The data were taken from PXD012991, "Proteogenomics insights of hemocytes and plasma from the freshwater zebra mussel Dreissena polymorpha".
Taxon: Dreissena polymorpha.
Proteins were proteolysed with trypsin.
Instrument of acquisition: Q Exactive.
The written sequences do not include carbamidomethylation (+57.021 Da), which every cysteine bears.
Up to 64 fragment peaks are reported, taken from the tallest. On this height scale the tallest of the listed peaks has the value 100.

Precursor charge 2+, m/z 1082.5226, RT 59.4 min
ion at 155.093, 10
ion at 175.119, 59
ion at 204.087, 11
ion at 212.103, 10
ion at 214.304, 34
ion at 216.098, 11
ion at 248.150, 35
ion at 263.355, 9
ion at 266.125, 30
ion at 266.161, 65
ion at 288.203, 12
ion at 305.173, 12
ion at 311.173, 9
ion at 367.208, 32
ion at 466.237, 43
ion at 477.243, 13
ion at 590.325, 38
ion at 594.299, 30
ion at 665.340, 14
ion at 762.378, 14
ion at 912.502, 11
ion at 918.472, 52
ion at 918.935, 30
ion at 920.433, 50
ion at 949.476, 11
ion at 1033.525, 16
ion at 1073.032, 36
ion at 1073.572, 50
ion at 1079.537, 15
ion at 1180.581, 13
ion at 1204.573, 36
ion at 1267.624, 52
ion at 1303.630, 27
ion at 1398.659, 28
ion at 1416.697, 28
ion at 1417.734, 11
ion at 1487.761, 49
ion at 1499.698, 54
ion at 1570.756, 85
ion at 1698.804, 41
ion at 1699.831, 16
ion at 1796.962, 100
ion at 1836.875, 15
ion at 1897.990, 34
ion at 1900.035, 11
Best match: NTIHQATMSFISAGDISGTGR, 0.99
Modified residues: none
Calculated mass: 2163.0379 Da
Mass error: -3.3 ppm
Precursor neutral mass: 2163.031 Da
Order not shown by the fragments: N1-T2, I3-H4, S12-A13, G14-D15, S17-G20
Peak identities:
ion at 155.093, 10 (?)
ion at 175.119, 59 (y1)
ion at 204.087, 11 (?)
ion at 212.103, 10 (?)
ion at 214.304, 34 (?)
ion at 216.098, 11 (b2)
ion at 248.150, 35 (?)
ion at 263.355, 9 (?)
ion at 266.125, 30 (internal HQ)
ion at 266.161, 65 (?)
ion at 288.203, 12 (?)
ion at 305.173, 12 (?)
ion at 311.173, 9 (b3-18)
ion at 367.208, 32 (?)
ion at 466.237, 43 (b4)
ion at 477.243, 13 (y5)
ion at 590.325, 38 (y6)
ion at 594.299, 30 (b5)
ion at 665.340, 14 (b6)
ion at 762.378, 14 (y8)
ion at 912.502, 11 (?)
ion at 918.472, 52 (?)
ion at 918.935, 30 (?)
ion at 920.433, 50 (y10)
ion at 949.476, 11 (?)
ion at 1033.525, 16 (y11)
ion at 1073.032, 36 (?)
ion at 1073.572, 50 (?)
ion at 1079.537, 15 (?)
ion at 1180.581, 13 (y12)
ion at 1204.573, 36 (?)
ion at 1267.624, 52 (y13)
ion at 1303.630, 27 (?)
ion at 1398.659, 28 (y14)
ion at 1416.697, 28 (?)
ion at 1417.734, 11 (?)
ion at 1487.761, 49 (?)
ion at 1499.698, 54 (y15)
ion at 1570.756, 85 (y16)
ion at 1698.804, 41 (y17)
ion at 1699.831, 16 (?)
ion at 1796.962, 100 (?)
ion at 1836.875, 15 (?)
ion at 1897.990, 34 (?)
ion at 1900.035, 11 (?)